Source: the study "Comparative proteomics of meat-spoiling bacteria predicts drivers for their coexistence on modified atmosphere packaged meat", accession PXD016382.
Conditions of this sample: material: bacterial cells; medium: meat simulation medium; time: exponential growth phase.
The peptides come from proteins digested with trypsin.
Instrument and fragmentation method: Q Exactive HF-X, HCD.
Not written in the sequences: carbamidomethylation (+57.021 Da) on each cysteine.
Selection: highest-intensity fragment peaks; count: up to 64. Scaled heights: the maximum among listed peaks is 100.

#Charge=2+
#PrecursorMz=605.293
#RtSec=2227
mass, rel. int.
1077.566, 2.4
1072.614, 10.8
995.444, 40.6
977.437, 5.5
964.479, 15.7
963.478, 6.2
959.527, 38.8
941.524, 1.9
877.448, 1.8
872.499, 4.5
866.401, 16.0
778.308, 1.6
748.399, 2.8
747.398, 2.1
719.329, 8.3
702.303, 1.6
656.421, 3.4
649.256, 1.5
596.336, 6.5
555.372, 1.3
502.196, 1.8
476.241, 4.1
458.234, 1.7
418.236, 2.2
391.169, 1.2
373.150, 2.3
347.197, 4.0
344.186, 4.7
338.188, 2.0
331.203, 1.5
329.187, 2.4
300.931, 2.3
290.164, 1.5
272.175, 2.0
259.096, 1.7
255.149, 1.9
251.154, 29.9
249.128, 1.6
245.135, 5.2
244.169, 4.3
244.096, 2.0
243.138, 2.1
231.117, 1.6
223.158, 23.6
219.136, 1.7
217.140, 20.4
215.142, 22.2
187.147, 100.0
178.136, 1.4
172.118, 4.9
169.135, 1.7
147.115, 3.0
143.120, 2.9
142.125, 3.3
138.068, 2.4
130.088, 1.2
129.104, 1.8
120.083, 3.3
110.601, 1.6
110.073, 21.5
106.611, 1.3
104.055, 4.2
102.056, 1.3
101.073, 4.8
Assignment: TIEFNEEEAK
Confidence: 0.99
Also possible: -
Mods: none
Theoretical neutral mass: 1208.5561 Da
Intensity explained: 47%
Bond coverage: 6 of 9
Residues the ladder does not order: T1-I2, N5-E6, E8-A9
Assigned peaks: y1 (147.115), y3 (347.197), y4 (476.241), y6 (719.329), y7 (866.401), y8 (995.444), b2 (215.142), b3 (344.186), y1-18 (129.104), y1-17 (130.088), y3-18 (329.187), y4-18 (458.234), y6-17 (702.303), y8-18 (977.437), a2 (187.147), IE internal (243.138), NE internal (244.096), EE internal (259.096), EFN internal (391.169), Imm-E (102.056), Imm-F (120.083)
Looks chimeric with: HLSSETGILPR/2 at m/z 605.34, with b2 (251.154), y2 (272.175), b3 (338.188), y5 (555.372), y6 (656.421), y8 (872.499), y9 (959.527), y10 (1072.614)